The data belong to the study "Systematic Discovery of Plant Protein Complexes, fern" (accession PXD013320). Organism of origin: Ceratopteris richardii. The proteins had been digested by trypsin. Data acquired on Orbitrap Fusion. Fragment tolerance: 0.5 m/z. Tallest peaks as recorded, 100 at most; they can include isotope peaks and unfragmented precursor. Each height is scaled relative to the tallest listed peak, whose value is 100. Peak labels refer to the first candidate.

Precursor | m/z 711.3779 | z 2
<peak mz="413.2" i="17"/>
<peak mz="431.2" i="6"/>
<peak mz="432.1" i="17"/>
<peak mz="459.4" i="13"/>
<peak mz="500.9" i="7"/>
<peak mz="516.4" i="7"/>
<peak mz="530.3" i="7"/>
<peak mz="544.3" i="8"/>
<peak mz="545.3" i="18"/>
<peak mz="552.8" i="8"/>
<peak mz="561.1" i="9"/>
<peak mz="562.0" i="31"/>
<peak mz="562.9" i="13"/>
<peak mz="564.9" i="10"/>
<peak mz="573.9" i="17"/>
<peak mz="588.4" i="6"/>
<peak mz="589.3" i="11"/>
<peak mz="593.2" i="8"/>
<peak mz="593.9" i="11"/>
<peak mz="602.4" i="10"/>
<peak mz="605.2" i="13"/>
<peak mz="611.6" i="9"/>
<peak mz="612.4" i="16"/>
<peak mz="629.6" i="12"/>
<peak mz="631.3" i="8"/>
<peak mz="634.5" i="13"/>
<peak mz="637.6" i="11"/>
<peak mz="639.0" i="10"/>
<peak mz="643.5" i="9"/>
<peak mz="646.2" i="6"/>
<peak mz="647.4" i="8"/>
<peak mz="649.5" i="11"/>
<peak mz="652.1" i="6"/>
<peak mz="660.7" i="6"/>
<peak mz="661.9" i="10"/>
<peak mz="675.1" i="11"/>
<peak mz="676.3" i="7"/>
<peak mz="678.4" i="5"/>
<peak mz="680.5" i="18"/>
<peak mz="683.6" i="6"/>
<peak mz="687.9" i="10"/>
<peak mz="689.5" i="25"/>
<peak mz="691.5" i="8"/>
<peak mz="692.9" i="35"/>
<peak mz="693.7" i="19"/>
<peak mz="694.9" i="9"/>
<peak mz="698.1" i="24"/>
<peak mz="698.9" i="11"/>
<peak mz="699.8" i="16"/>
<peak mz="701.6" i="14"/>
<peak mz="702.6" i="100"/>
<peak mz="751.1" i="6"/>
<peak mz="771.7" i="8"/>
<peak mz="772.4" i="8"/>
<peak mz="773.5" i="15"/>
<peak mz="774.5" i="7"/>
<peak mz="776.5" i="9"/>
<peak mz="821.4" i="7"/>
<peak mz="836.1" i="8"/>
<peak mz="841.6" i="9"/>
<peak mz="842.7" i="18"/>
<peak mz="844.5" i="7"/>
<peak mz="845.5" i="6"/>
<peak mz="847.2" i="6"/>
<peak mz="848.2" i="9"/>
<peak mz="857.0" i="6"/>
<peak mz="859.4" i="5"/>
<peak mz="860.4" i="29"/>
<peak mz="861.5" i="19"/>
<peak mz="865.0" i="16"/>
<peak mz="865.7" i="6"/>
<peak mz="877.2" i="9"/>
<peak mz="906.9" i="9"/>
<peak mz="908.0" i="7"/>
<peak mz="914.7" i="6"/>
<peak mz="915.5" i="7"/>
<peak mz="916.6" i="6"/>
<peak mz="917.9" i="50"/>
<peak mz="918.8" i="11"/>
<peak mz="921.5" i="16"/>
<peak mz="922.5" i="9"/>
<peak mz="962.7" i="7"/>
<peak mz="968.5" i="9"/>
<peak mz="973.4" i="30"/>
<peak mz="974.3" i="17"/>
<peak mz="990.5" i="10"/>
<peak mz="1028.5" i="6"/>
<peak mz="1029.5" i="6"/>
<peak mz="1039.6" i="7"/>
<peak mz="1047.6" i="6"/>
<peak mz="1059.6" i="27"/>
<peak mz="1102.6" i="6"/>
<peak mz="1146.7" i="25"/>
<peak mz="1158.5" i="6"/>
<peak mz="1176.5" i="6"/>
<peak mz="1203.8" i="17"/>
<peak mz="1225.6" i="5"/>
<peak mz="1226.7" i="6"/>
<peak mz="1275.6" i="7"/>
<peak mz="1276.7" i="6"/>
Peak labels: 432.1 is y4, 545.3 is y5, 773.5 is y7, 860.4 is y8, 973.4 is y9, 1102.6 is y10, 1203.8 is y11, 602.4 is y11++, 562.0 is b5, 877.2 is b8, 990.5 is b9, 1047.6 is b10, 1176.5 is b11, 1275.6 is b12, 431.2 is b4-H2O, 544.3 is b5-H2O, 631.3 is b6-H2O, 859.4 is b8-H2O, 1158.5 is b11-H2O, 702.6 is p-H2O++, 562.9 is b5 isotope, 774.5 is y7 isotope, 861.5 is y8 isotope, 974.3 is y9 isotope, 1276.7 is b12 isotope
ID: FATELSDIIGEVK
Estimated confidence: 0.99
Lower-ranked matches: none in contention
Chemical formula: C64H104N14O22 | Monoisotopic mass: 1420.7450 Da | Precursor mass error: -2.6 ppm | Share of listed intensity explained: 33% | Protein: Lipocalin/cytosolic fatty-acid binding domain-containing protein (KP509_39G013900, A0A8T2PZC0)